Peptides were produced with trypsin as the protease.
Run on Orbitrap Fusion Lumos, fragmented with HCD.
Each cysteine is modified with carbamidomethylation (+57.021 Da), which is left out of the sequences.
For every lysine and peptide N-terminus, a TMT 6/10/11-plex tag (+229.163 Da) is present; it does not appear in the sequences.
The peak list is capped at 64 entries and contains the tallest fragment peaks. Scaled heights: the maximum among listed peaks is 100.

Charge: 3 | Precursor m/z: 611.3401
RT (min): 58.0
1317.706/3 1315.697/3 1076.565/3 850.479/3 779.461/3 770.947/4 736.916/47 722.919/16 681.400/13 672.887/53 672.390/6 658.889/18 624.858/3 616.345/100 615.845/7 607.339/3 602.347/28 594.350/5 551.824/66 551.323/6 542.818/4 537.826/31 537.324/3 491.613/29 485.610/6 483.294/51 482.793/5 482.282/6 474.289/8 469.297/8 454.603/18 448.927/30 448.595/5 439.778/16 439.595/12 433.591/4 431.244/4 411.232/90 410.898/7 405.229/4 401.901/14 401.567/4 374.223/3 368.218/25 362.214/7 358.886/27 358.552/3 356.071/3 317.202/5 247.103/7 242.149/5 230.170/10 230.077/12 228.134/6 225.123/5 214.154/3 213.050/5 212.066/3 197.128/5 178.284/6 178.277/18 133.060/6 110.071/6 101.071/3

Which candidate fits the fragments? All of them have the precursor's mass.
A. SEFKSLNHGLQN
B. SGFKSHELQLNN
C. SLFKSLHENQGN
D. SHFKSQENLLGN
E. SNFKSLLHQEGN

Best fit: B

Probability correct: 99%
Identified fragments: 133.060 y1, 247.103 y2, 317.202 b1, 374.223 b2, 439.778 b4(2+), 483.294 b5(2+), 551.824 b6(2+), 616.345 b7(2+), 672.887 b8(2+), 736.916 b9(2+), 850.479 b11(2+), 230.077 y2-NH3, 474.289 b5-H2O(2+), 542.818 b6-H2O(2+), 607.339 b7-H2O(2+), 214.154 int LQ-CO, 228.134 int LN, 242.149 int LQ, 101.071 imm. Q, 110.071 imm. H, 230.170 intact tag